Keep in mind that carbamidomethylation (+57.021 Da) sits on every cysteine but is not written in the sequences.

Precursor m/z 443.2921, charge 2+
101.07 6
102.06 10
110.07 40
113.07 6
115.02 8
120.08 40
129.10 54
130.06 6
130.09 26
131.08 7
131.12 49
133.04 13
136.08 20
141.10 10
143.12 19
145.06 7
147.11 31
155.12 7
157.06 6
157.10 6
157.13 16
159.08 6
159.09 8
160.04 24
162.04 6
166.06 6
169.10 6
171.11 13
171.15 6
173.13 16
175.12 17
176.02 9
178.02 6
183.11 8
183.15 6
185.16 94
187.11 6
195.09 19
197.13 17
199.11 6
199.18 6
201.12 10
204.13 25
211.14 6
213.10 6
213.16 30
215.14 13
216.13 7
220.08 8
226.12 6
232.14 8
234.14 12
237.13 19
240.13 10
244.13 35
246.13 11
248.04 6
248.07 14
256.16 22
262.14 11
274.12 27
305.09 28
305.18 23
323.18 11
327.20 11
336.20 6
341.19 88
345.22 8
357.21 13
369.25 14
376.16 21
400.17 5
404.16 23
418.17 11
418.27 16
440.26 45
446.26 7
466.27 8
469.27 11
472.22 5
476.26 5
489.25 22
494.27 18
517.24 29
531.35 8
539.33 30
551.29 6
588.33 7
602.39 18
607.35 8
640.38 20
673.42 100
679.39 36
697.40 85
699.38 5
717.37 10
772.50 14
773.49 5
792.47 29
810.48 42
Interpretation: IVAAILASK [high, 99%]
PTMs: none
Chemical formula: C41H76N10O11
Monoisotopic mass: 884.5695 Da
Error: +0.2 ppm
Backbone bonds with an ion: 7 of 8
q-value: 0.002
Explained peaks: y1 (147.11), y2 (234.14), y3 (305.18), y4 (418.27), y5 (531.35), y6 (602.39), y7 (673.42), b2 (213.16), y1-H2O (129.10), y1-NH3 (130.09), y2-H2O (216.13), y4-NH3^2 (201.12), a2 (185.16), internal AAI (256.16), internal AAIL (369.25)

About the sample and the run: Proteins were digested with trypsin. The software merged each recognised isotope cluster into one peak at charge 1.